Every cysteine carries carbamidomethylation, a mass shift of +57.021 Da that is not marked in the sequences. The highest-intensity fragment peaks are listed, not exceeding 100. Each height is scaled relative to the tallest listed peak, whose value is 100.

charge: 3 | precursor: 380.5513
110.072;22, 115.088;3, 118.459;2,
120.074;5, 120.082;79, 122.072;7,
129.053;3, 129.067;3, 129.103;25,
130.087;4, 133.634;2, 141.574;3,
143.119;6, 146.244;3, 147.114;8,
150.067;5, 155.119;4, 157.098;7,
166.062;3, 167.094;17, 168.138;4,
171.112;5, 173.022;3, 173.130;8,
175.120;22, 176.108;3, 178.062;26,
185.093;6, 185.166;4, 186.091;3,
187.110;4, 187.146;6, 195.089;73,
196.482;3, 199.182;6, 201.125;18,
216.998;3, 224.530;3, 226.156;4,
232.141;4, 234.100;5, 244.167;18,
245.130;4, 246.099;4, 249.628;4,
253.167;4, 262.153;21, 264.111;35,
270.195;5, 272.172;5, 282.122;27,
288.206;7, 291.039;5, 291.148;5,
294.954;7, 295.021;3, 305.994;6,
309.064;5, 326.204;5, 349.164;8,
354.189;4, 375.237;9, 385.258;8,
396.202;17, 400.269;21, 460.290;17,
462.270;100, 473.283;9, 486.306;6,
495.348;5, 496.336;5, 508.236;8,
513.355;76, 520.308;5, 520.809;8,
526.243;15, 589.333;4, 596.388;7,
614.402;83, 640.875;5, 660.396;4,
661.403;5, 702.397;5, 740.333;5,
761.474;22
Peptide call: GHSPFTLRPK
Confidence in the match: very high, 99%
Modified residues: none; Chemical formula: C52H82N16O13; Monoisotopic mass: 1138.6247 Da; Precursor error: +6.4 ppm; Share of listed intensity explained: 55%; From protein: Ankyrin repeat domain-containing protein SOWAHC (SOWAHC, Q53LP3); Location: 511-520
Fragment assignments: immonium H 110.07; immonium F 120.08; y1-H2O 129.10; y1-NH3 130.09; y1 147.11; internal SP-CO 157.10; a2 167.09; internal SP 185.09; b2 195.09; y2-H2O 226.16; y2 244.17; internal PF 245.13; b3-H2O 264.11; internal LR 270.20; b3 282.12; y3 400.27; y8²⁺ 473.28; b5-H2O 508.24; y4 513.36; b5 526.24; y5-H2O 596.39; y5 614.40; y6 761.47

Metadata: The sample under study is from Homo sapiens. Digestion: trypsin. The spectra were recorded with HCD fragmentation.